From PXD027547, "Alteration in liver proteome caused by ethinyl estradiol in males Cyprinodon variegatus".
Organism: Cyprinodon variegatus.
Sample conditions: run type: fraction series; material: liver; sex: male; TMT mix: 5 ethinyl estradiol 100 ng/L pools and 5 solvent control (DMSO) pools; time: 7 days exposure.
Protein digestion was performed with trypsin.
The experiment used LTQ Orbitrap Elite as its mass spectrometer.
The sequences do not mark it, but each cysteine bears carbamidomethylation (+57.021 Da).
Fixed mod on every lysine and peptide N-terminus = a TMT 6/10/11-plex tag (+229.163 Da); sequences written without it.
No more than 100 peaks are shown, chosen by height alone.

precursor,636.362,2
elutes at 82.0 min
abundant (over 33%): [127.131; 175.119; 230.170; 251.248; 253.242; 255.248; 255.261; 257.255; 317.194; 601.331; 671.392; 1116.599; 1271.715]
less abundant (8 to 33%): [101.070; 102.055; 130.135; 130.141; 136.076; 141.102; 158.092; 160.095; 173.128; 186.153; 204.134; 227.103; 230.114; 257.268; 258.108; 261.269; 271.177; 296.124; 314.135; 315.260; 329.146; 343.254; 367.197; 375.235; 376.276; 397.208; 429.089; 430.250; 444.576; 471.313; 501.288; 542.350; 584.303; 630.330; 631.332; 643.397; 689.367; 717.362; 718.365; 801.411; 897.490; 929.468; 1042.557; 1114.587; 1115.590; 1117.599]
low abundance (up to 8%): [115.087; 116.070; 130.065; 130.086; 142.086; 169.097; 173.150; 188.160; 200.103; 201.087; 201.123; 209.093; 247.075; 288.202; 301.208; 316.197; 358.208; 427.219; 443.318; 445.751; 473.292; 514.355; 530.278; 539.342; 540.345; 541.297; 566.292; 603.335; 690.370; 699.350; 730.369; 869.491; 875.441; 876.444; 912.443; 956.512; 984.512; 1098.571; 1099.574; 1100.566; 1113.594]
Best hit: LQAEPESLR - 0.99
Calculated mass: 1270.7084 Da
Matched intensity: 42%
Measured neutral mass: 1270.709 Da
Peak identities: imm(Q) (101.070), imm(E) (102.055), reporter (127.131), reporter (130.135), reporter (130.141), y1-NH3 (158.092), y1 (175.119), whole tag (230.170), y2-NH3 (271.177), y2 (288.202), int(PES-H2O) (296.124), int(PES) (314.135), a1 (315.260), int(QAE) (329.146), b1 (343.254), y3-NH3 (358.208), y3 (375.235), int(PESL) (427.219), a2 (443.318), b2 (471.313), a3 (514.355), b3 (542.350), y5-NH3 (584.303), y5 (601.331), a4 (643.397), b4 (671.392), y6 (730.369), y7 (801.411), a6 (869.491), b6 (897.490), y8-NH3 (912.443), y8 (929.468), b7 (984.512), precursor (1271.715)